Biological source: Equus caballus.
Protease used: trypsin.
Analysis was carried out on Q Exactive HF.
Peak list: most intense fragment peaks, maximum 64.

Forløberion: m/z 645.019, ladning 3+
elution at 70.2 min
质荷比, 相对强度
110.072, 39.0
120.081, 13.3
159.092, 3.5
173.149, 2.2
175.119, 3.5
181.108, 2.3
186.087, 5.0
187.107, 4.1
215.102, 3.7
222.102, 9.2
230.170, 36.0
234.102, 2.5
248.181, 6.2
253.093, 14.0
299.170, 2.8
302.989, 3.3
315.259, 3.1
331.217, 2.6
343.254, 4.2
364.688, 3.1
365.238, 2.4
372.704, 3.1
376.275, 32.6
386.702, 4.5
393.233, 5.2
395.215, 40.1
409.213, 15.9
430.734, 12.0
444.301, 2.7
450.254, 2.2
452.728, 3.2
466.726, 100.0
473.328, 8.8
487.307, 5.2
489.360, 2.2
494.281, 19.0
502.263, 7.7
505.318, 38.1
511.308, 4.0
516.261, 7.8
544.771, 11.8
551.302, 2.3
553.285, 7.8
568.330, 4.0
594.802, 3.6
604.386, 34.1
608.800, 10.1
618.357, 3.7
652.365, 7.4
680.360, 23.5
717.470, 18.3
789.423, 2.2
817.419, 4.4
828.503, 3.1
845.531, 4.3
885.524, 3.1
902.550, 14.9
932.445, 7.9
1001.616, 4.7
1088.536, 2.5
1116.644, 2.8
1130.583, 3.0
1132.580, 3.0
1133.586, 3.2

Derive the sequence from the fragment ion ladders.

The precursor's neutral mass is 1932.035 Da, given m/z 645.019 and charge 3+.

y ions read from the C-terminal end; the starting point is water plus a proton (19.018):
y1 376.275: +357.257 = K(+229.16)
y2 505.318: +129.043 = E
y3 604.386: +99.068 = V
y4 717.470: +113.084 = L/I
y5 845.531: +128.061 = Q
y6 902.550: +57.019 = G
y7 1001.616: +99.066 = V
y8 1116.644: +115.028 = D
From the final y ion to the full peptide (MH+): 816.40 = an open gap

b ladder as read from the N-terminus, with a proton (1.007) as the base:
b1 393.233: +392.226 = Y with the terminal +229.16
b2 494.281: +101.048 = T
b3 680.360: +186.079 = W
b4 817.419: +137.059 = H
b5 932.445: +115.026 = D
b? 1088.536: +156.091 = perhaps R, or G + V (order unknown)

For the matched peptide, [+229.1629]-YTWHDVGQLVEK[+229.1629], the calculated mass is 1932.051 Da. Telling L from I takes more than these masses.

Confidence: almost certain
Peak labels:
110.07  Imm-H
159.09  Imm-W
186.09  GQ internal
187.11  DV-CO internal
215.10  DV internal
230.17  cleaved tag
253.09  HD internal
299.17  GQL internal
365.24  a1
376.28  y1
393.23  b1
409.21  b4 2+
466.73  b5 2+
487.31  y2-H2O
494.28  b2
505.32  y2
516.26  b6 2+
544.77  b7 2+
604.39  y3
608.80  b8 2+
652.37  a3
680.36  b3
717.47  y4
789.42  a4
817.42  b4
828.50  y5-NH3
845.53  y5
885.52  y6-NH3
902.55  y6
932.45  b5
1001.62  y7
1088.54  b7
1116.64  y8